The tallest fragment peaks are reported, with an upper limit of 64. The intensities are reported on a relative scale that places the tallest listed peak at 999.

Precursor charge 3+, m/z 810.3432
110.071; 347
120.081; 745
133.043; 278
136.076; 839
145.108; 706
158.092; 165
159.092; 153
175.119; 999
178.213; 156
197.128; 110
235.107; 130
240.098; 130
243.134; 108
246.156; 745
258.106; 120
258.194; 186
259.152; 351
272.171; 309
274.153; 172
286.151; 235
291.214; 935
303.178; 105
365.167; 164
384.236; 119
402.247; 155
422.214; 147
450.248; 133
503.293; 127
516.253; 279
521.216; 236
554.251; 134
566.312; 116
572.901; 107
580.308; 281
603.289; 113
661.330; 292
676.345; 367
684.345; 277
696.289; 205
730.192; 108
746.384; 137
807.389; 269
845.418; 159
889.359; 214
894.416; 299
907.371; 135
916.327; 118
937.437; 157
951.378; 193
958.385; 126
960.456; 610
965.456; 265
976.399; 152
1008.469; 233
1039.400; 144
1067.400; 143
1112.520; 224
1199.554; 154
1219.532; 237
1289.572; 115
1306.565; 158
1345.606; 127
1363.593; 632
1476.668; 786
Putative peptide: (itraq4)-NQESC(cam)GSC(cam)YSFASMGMLEAR, high
Precursor error: +1.6 ppm
Share of listed intensity explained: 43%
Bond coverage: 13 of 19
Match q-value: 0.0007
From protein: Dipeptidyl peptidase 1 (Ctsc, P97821)
Organism: Mus musculus
Order taken from the database: Q2-E3, C5-S7, G15-E18
Assignments: y1 (175.119) | y2 (246.156) | y6 (676.345) | y7 (807.389) | y8 (894.416) | y9 (965.456) | y10 (1112.520) | y11 (1199.554) | b1 (259.152) | b3 (516.253) | b4 (603.289) | b7 (907.371) | b8 (1067.400) | y1-NH3 (158.092) | b7-H2O (889.359) | a8 (1039.400) | imm F (120.081) | imm C(cam) (133.043) | imm Y (136.076) | intact tag (145.108)

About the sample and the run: The sample was obtained from Mus musculus. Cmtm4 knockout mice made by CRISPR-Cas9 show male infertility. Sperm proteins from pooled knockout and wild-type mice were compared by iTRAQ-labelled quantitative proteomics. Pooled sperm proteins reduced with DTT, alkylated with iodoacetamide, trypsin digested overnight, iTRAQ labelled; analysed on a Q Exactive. Sample details: material: sperm; itraq mix: Cmtm4 knockout and wild type. Protease for the digest: trypsin. Which instrument? Q Exactive.